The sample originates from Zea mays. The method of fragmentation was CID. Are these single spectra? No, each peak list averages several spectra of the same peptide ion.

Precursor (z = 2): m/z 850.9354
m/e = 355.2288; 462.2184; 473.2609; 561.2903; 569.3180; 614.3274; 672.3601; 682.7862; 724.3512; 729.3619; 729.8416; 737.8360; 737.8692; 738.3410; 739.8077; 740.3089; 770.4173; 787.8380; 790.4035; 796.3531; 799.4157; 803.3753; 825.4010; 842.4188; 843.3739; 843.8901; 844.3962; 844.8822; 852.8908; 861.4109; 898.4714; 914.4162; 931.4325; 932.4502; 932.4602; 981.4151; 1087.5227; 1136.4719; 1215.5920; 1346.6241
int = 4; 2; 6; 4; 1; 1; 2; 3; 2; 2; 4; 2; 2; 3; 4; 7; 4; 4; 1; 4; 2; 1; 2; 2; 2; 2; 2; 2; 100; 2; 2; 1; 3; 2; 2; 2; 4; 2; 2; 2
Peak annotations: {"y4+": 473.2609, "y7+ +ESN": 803.3753, "y8+ +Q": 931.4325, "y10+ +GV": 1087.5227, "y11+ +Q": 1215.5920, "y12+ +M": 1346.6241, "y13++ +Q": 737.8360, "b3+ +LLQ": 355.2288, "b5+ +MQ": 614.3274, "b7+ +GV": 770.4173, "b8+ +Q": 898.4714, "y8-NH3+": 914.4162, "precursor-NH3++": 842.4188, "y13++ isotope": 738.3410, "y8+ isotope": 932.4502}
Peptide: LLQMQGVQESNPTQK (99%)
Molecular formula: C71H121N21O25S; Cleavages seen: 7 of 14